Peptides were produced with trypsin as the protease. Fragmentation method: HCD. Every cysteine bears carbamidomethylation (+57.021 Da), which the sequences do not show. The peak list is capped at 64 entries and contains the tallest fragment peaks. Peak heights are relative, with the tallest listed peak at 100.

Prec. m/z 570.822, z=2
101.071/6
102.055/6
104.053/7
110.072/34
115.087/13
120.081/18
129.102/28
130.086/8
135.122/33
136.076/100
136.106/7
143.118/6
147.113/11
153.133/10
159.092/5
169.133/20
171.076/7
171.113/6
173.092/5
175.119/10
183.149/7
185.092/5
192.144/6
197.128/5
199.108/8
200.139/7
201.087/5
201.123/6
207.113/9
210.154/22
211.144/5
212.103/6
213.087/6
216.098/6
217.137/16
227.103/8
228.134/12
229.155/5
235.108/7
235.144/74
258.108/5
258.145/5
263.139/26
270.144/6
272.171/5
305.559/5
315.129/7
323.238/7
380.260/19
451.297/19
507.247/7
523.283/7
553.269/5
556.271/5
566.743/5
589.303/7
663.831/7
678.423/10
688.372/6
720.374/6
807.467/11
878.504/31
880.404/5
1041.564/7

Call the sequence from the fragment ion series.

The precursor's neutral mass is 1139.629 Da, given m/z 570.822 and charge 2+.

Reading the y ions from the C-terminus, with water plus a proton (19.018) as the start:
y1 153.133: +134.115 = K(+6.02)
y2 210.154: +57.021 = G
y3 323.238: +113.084 = L/I
y4 380.260: +57.022 = G
y5 451.297: +71.037 = A
y7 678.423: +227.126 = perhaps A + R, or L/I + N, or Q + V (order unknown)
y8 807.467: +129.044 = E
y9 878.504: +71.037 = A
y10 1041.564: +163.060 = Y
Subtracting the last y ion from MH+: 99.07 = V

So far the sequence reads VYAE<227.126>AGLGK(+6), with masses in place of the unread parts. L stands for leucine or isoleucine, which have the same mass.

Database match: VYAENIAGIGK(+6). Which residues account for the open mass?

- NI: calculated 227.127, observed 227.126
Peptide mass: 1139.628 Da (calculated).

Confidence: very high, 99%
Assignments:
mz,ion
153.13,y1
210.15,y2
323.24,y3
380.26,y4
451.30,y5
678.42,y7
807.47,y8
878.50,y9
1041.56,y10
263.14,b2
135.12,y1-H2O
136.11,y1-NH3
192.14,y2-H2O
235.14,a2
143.12,int(GI-CO)
171.11,int(GI)
173.09,int(AE-CO)
200.14,int(NI-CO)
201.09,int(AE)
207.11,int(YA-CO)
228.13,int(NI)
235.11,int(YA)
315.13,int(AEN)
102.06,imm(E)
136.08,imm(Y)